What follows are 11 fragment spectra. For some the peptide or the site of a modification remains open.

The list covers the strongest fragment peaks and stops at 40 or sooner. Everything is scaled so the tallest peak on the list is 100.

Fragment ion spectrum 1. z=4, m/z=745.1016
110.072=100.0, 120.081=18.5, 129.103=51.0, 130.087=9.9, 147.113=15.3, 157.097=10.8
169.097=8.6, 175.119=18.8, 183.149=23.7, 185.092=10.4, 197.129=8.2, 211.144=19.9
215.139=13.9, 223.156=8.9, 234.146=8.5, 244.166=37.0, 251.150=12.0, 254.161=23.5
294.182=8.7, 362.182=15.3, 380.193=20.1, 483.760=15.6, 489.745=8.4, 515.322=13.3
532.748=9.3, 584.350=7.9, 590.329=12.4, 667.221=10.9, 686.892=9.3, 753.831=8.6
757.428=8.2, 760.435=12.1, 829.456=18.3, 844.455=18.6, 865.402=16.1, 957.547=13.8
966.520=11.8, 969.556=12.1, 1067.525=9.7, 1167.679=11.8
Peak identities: {"y1+ +R": 175.119, "y6+": 590.329, "y8+ +GL": 760.435, "y10++ +HS[+79.9663]": 532.748, "b3+ +ELH": 380.193, "b13++": 753.831, "y9-H3PO4+": 829.456, "y10-H3PO4+": 966.520, "y10-H3PO4++": 483.760, "y14-H3PO4++": 686.892, "a2+": 215.139, "PPV internal": 294.182, "imm. H": 110.072}
Likeliest peptide: ELHIETDHPM[+15.9949]TDAPPVLHS[+79.9663]GLTGGISR with an M+1 precursor [0.90]
Residues whose order the peaks leave open: E1-H3, I4-A13, P14-L17, H18-S19, G20-L21, T22-S26

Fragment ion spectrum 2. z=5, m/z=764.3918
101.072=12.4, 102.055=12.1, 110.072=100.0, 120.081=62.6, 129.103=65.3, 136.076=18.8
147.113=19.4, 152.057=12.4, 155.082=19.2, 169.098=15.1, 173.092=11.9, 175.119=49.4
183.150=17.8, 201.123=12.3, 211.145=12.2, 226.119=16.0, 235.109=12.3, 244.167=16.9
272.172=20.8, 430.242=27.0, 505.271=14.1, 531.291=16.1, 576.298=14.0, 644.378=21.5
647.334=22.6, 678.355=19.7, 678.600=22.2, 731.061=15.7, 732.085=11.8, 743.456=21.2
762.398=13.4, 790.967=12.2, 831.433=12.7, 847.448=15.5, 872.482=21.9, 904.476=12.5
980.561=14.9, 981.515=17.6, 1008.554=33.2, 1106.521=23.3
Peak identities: {"y1+ +R": 175.119, "y4+ +PGT": 430.242, "y5+ +T": 531.291, "y6+ +L": 644.378, "y8+ +EV": 872.482, "y9++ +H": 505.271, "y15++": 762.398, "b10+": 1106.521, "b10-H3PO4+": 1008.554, "imm. E": 102.055, "imm. H": 110.072}
Likeliest peptide: TSVS[+79.9663]PTRSPLPPGLAATAAGGSVHAGVESAHEVLTPGTR with an M+2 precursor [0.25] or TSVSPTRS[+79.9663]PLPPGLAATAAGGSVHAGVESAHEVLTPGTR with an M+2 precursor [0.20] or TS[+79.9663]VSPTRSPLPPGLAATAAGGSVHAGVESAHEVLTPGTR with an M+2 precursor [0.05]
Same sequence; the site is what is uncertain.

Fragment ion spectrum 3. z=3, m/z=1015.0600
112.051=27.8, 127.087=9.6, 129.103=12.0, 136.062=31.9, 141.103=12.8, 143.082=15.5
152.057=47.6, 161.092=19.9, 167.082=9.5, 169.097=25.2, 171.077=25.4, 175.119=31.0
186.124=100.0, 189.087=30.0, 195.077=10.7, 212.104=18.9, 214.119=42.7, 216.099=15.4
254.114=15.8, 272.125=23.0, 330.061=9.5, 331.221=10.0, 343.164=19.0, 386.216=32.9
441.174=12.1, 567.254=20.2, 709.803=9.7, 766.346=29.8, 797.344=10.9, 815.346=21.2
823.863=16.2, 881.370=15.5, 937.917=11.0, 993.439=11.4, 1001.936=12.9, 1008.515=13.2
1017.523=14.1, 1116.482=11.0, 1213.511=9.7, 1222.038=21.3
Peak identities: {"y1+ +R": 175.119, "y2+ +R": 331.221, "b2+ +TS": 189.087, "y10-H3PO4++": 567.254, "y14-H3PO4++": 815.346, "b2-H2O+": 171.077, "b3-H2O+": 272.125, "a2+": 161.092, "PNND internal": 441.174}
Likeliest peptide: TSTNPNNDQLDDLS[+79.9663]TDSS[+79.9663]EEMGAERR with an M+1 precursor [0.15] or TSTNPNNDQLDDLS[+79.9663]TDS[+79.9663]SEEMGAERR with an M+1 precursor [0.15] or TSTNPNNDQLDDLST[+79.9663]DSS[+79.9663]EEMGAERR with an M+1 precursor [0.05] or TSTNPNNDQLDDLST[+79.9663]DS[+79.9663]SEEMGAERR with an M+1 precursor [0.05]
Same sequence; the site is what is uncertain.

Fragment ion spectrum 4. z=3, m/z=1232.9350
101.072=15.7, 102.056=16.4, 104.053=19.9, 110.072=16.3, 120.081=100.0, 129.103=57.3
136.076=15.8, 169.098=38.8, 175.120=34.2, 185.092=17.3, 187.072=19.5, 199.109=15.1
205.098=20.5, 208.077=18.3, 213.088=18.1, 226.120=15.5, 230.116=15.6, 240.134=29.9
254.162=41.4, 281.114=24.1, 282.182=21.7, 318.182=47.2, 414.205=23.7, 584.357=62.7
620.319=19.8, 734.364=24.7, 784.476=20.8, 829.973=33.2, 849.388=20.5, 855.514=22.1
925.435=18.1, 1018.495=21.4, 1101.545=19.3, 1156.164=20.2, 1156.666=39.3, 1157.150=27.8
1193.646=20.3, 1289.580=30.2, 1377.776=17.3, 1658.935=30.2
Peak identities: {"y5+": 584.357, "y7+ +SL": 784.476, "y8+ +A": 855.514, "y11+ +NSH": 1193.646, "y13+ +AL": 1377.776, "y16+ +PAL": 1658.935, "y16++": 829.973, "y1-H2O+": 129.103, "ASA internal": 230.116, "PAL internal": 282.182, "imm. Q": 101.072, "imm. E": 102.056, "imm. H": 110.072}
Likeliest peptide: INGDAPS[+79.9663]RPQT[+79.9663]PAETLASAPALALNSHASLPSRPK with an M+1 precursor [0.15] or IN[+0.9840]GDAPS[+79.9663]RPQT[+79.9663]PAETLASAPALALNSHASLPSRPK [0.10] or INGDAPSRPQT[+79.9663]PAETLAS[+79.9663]APALALNSHASLPSRPK with an M+1 precursor [0.10] or INGDAPSRPQT[+79.9663]PAET[+79.9663]LASAPALALNSHASLPSRPK with an M+1 precursor [0.10]

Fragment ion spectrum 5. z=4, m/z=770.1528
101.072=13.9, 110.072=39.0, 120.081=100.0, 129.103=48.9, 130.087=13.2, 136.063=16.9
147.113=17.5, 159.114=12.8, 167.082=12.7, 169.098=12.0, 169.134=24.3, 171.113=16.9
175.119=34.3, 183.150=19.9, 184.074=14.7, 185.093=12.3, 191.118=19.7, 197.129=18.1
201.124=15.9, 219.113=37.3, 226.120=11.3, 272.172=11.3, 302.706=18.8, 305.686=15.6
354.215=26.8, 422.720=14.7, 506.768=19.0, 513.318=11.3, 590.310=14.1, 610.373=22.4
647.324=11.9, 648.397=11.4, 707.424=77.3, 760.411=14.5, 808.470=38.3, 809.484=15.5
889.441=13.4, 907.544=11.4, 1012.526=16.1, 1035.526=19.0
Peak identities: {"y1+ +R": 175.119, "y4+ +PQI": 513.318, "y5+ +P": 610.373, "y5++": 305.686, "y6+ +P": 707.424, "y6++": 354.215, "y7+ +T": 808.470, "y8+ +V": 907.544, "b11-H3PO4+": 1035.526, "imm. Q": 101.072}
Likeliest peptide: GSTSS[+79.9663]PRPSPVPSSPVVELGGLVTPPPQIR with an M+2 precursor [0.20] or GSTSSPRPS[+79.9663]PVPSSPVVELGGLVTPPPQIR with an M+2 precursor [0.20] or GS[+79.9663]TSSPRPSPVPSSPVVELGGLVTPPPQIR with an M+2 precursor [0.05] or GSTS[+79.9663]SPRPSPVPSSPVVELGGLVTPPPQIR with an M+2 precursor [0.05]
Same sequence; the site is what is uncertain.

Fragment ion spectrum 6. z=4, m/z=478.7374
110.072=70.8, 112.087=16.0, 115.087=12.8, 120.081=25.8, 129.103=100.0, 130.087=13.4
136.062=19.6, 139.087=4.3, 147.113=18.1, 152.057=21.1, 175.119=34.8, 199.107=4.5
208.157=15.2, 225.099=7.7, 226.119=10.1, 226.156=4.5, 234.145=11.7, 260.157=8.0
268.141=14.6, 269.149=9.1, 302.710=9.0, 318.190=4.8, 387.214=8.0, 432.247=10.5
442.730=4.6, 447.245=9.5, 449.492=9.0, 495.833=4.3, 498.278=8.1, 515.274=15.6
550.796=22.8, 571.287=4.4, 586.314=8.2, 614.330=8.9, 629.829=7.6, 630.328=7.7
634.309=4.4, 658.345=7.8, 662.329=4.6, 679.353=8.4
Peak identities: {"y1+ +R": 175.119, "y6+": 614.330, "y10++": 515.274, "y11++ +A": 550.796, "y12++ +A": 586.314, "y13++ +S": 629.829, "y14++ +G": 658.345, "b5-H3PO4+": 498.278, "imm. R-NH3": 112.087, "y13++ M+1": 630.328}
Likeliest peptide: RSGS[+79.9663]KGSAAATSRPTSPGR with an M+1 precursor [0.50] or RS[+79.9663]GSKGSAAATSRPTSPGR with an M+1 precursor [0.40]
Same sequence; the site is what is uncertain.

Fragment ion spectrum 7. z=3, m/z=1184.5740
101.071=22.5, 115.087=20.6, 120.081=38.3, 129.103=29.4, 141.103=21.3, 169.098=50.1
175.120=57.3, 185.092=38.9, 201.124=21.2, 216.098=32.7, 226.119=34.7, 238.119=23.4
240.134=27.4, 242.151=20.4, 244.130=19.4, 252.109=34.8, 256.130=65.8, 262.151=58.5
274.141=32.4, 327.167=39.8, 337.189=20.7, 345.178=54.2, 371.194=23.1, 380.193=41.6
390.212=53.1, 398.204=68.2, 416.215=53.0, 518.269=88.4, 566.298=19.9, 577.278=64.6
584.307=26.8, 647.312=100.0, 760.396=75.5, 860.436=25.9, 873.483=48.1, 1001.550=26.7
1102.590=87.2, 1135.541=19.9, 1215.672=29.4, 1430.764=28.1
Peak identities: {"y1+ +R": 175.120, "y2+ +S": 262.151, "y3+ +Q": 390.212, "y4+ +Q": 518.269, "y5+ +E": 647.312, "y6+ +L": 760.396, "y7+ +L": 873.483, "y8+ +Q": 1001.550, "y9+ +T": 1102.590, "y10+ +I": 1215.672, "y12+ +SQ": 1430.764, "b3+ +TTA": 274.141, "b4+ +A": 345.178, "b5+ +A": 416.215, "b7+ +PA": 584.307, "b2-H2O+": 185.092, "b3-H2O+": 256.130, "b4-H2O+": 327.167, "b5-H2O+": 398.204, "b7-H2O+": 566.298, "AP-CO internal": 141.103, "AP internal": 169.098, "SL internal": 201.124, "SQ internal": 216.098, "TAA-H2O internal": 226.119, "AAP internal": 240.134, "QI internal": 242.151, "TAA internal": 244.130, "APAP internal": 337.189, "LEQ internal": 371.194, "imm. Q": 101.071}
Likeliest peptide: TTAAAPAPASTAS[+79.9663]PSSGNVEASLSQITQLLEQQSR with an M+2 precursor [0.50] or TTAAAPAPAS[+79.9663]TASPSSGNVEASLSQITQLLEQQSR with an M+2 precursor [0.10] or TTAAAPAPASTASPSSGNVEAS[+79.9663]LSQITQLLEQQSR with an M+2 precursor [0.10] or TTAAAPAPAST[+79.9663]ASPSSGNVEASLSQITQLLEQQSR with an M+2 precursor [0.05]
Same sequence; the site is what is uncertain.

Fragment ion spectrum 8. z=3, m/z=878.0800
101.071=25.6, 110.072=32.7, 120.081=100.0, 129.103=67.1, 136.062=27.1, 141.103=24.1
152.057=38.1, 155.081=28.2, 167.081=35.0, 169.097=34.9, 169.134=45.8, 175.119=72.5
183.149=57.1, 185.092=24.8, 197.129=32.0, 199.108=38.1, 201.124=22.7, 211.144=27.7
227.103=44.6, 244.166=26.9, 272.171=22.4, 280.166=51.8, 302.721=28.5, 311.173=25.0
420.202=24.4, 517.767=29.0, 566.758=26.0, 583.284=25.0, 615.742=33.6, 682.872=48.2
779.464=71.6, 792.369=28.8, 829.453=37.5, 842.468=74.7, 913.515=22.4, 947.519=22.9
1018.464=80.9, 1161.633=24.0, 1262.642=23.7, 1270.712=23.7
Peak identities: {"y1+ +R": 175.119, "y3+ +NM": 420.202, "y7+": 792.369, "y9+ +PE": 1018.464, "b2+ +GP": 155.081}
Likeliest peptide: GPLGGESSLPS[+79.9663]PVLEIPEASVDNMR with an M+1 precursor [0.30] or TSISANT[+79.9663]SNFSTASPATASRPATRR [0.15] or GPLGGESS[+79.9663]LPSPVLEIPEASVDNMR with an M+1 precursor [0.05]

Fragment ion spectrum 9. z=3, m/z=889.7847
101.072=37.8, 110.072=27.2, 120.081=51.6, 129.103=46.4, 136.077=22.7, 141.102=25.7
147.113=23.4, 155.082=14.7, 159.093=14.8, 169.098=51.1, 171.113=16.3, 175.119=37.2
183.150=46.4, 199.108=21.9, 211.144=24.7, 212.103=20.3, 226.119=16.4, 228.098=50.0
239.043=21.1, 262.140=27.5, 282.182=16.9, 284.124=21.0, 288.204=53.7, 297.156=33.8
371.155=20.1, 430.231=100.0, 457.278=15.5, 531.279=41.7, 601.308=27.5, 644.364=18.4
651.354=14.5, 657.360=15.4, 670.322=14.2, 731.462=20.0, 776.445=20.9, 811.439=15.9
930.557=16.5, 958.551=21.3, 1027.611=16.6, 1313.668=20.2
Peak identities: {"y1+ +K": 147.113, "y2+ +D": 262.140, "y4+ +PA": 430.231, "y5+ +T": 531.279, "y6+ +I": 644.364, "y12+": 1313.668, "y1-H2O+": 129.103, "b3-H3PO4+": 228.098, "b7-H3PO4+": 651.354, "b10-H3PO4+": 958.551, "LPA internal": 282.182, "PAD internal": 284.124, "PAQ internal": 297.156, "PTGD internal": 371.155, "PTGDWL internal": 670.322, "imm. Q": 101.072, "imm. W": 159.093}
Likeliest peptide: TGS[+79.9663]PLGRPPLPAQPTGDWLITPADK with an M+2 precursor [0.70] or T[+79.9663]GSPLGRPPLPAQPTGDWLITPADK with an M+2 precursor [0.20]
Same sequence; the site is what is uncertain.

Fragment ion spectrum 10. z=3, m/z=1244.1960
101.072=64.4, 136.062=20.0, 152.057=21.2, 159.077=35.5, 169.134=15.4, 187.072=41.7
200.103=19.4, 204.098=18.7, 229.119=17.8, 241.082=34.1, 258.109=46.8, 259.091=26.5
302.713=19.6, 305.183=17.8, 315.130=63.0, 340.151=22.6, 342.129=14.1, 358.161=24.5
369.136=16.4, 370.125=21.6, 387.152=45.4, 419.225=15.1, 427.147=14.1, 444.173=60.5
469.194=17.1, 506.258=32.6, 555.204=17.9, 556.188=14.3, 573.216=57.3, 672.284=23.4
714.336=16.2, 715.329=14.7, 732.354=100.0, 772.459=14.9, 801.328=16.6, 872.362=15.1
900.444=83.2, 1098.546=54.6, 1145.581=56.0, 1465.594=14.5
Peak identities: {"y3+ +GTK": 305.183, "y4+ +N": 419.225, "y5+ +S": 506.258, "y7+ +PE": 732.354, "y9+ +PA": 900.444, "y11+ +PT": 1098.546, "b2+ +DA": 187.072, "b3+ +Q": 315.130, "b4+ +E": 444.173, "b5+ +E": 573.216, "b6+ +V": 672.284, "b7+ +E": 801.328, "b8+ +A": 872.362, "y7-H2O+": 714.336, "y7-NH3+": 715.329, "b4-NH3+": 427.147, "b5-H2O+": 555.204, "b5-NH3+": 556.188, "a2+": 159.077, "AQ internal": 200.103, "EV internal": 229.119, "EE-H2O internal": 241.082, "QE internal": 258.109, "EE internal": 259.091, "EEV-H2O internal": 340.151, "PED internal": 342.129, "EEV internal": 358.161, "QEE internal": 387.152, "imm. Q": 101.072}
Likeliest peptide: DAQEEVEAPVPEDSHNADETAGSAT[+79.9663]PTPAPESNGTK with an M+2 precursor [0.45] or DAQEEVEAPVPEDSHNADETAGS[+79.9663]ATPTPAPESNGTK with an M+2 precursor [0.20] or DAQEEVEAPVPEDSHNADET[+79.9663]AGSATPTPAPESNGTK with an M+2 precursor [0.10] or DAQEEVEAPVPEDS[+79.9663]HNADETAGSATPTPAPESNGTK with an M+2 precursor [0.05]
Same sequence; the site is what is uncertain.

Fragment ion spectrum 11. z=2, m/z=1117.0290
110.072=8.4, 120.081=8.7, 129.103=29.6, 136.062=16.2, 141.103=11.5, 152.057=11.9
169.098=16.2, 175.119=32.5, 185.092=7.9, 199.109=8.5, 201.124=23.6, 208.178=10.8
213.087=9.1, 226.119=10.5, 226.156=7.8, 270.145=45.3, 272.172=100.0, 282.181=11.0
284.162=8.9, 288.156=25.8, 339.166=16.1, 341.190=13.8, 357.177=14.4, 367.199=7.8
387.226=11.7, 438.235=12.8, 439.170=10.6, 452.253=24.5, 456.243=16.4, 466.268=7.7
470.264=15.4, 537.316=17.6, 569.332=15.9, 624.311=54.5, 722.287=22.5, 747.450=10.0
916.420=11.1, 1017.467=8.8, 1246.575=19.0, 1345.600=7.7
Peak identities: {"y1+ +R": 175.119, "y2+ +P": 272.172, "y3+ +S[+79.9663]": 439.170, "y6+ +PAD": 722.287, "b3+ +SSI": 288.156, "b4+ +V": 387.226, "y3-H3PO4+": 341.190, "y6-H3PO4+": 624.311, "y8-H3PO4+": 916.420, "y9-H3PO4+": 1017.467, "y11-H3PO4+": 1246.575, "b3-H2O+": 270.145, "b5-H2O+": 456.243, "b6-H2O+": 569.332, "PA-CO internal": 141.103, "PA internal": 169.098, "SI internal": 201.124}
Likeliest peptide: SSIVSITTVTQTYEPADS[+79.9663]PR with an M+1 precursor [0.70]

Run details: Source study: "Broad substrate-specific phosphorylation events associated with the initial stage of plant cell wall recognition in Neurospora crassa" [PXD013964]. Sample: Neurospora crassa. The proteins were cleaved with trypsin. Acquired on Q Exactive.